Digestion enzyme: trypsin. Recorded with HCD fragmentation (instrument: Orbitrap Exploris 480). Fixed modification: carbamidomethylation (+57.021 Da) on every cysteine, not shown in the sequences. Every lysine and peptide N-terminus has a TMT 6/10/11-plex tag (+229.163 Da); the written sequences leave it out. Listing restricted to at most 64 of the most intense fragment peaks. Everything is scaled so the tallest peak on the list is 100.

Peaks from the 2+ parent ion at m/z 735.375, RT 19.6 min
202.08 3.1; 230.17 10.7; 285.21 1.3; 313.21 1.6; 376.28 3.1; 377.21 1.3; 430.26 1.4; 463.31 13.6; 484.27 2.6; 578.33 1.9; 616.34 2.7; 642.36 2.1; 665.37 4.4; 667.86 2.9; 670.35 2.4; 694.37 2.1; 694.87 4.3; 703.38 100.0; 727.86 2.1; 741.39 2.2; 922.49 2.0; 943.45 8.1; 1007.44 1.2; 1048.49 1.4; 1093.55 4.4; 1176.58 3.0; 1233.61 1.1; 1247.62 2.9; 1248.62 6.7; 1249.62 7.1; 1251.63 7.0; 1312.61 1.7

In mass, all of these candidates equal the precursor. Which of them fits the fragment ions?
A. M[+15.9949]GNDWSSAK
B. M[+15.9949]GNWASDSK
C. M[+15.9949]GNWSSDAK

B, which is M[+15.9949]GNWASDSK.

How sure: 99%
Peak annotations: 230.17 cleaved tag, 376.28 y1, 377.21 b1, 463.31 y2, 484.27 b3-CH4SO, 578.33 y3, 665.37 y4, 670.35 b4-CH4SO, 703.38 precursor-CH4SO++, 741.39 b5-CH4SO, 922.49 y6, 943.45 b7-CH4SO, 1007.44 b7, 1093.55 y8